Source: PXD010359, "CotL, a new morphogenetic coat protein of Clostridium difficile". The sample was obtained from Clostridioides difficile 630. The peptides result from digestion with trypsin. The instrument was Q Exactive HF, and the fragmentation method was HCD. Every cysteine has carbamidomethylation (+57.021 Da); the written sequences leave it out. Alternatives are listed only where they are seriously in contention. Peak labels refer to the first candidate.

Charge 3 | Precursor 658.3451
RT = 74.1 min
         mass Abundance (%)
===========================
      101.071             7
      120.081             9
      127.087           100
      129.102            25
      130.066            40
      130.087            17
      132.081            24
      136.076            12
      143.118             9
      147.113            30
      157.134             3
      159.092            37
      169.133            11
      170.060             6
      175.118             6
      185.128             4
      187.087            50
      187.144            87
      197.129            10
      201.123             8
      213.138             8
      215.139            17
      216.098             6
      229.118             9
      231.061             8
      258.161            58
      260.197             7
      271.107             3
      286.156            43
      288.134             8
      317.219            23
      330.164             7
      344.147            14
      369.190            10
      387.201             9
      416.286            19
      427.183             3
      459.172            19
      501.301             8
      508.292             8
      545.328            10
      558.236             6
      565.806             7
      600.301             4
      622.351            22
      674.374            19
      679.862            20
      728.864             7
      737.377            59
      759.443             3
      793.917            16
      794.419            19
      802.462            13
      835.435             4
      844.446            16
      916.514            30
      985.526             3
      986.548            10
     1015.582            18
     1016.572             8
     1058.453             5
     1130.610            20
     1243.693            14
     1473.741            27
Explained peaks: 147.113 is y1, 260.197 is y2, 317.219 is y3, 416.286 is y4, 545.328 is y5, 674.374 is y6, 802.462 is y7, 916.514 is y8, 1015.582 is y9, 508.292 is y9(2+), 1130.610 is y10, 565.806 is y10(2+), 1243.693 is y11, 622.351 is y11(2+), 679.862 is y12(2+), 1473.741 is y13, 737.377 is y13(2+), 793.917 is y14(2+), 844.446 is y15(2+), 286.156 is b2, 387.201 is b3, 129.102 is y1-H2O, 130.087 is y1-NH3, 728.864 is y13-NH3(2+), 835.435 is y15-H2O(2+), 369.190 is b3-H2O, 258.161 is a2, 187.144 is internal-TI-CO, 197.129 is internal-TI-H2O, 201.123 is internal-ID-CO, 215.139 is internal-TI, 229.118 is internal-ID, 231.061 is internal-DD, 288.134 is internal-WT, 330.164 is internal-TID, 344.147 is internal-IDD, 459.172 is internal-DDLD, 159.092 is imm W, 794.419 is y14(2+) 13C
ID: VWTIDDLDVNKEEVGLK
Confidence in the match: near certain, 99%
Chemical formula: C88H141N21O30 | Monoisotopic mass: 1972.0153 Da | Error: -0.9 ppm | Explained intensity: 69% | Bond coverage: 15 of 16 | From protein: Electron transfer flavoprotein small subunit (etfB1, Q188I4) | Residues whose order the peaks leave open: V1-W2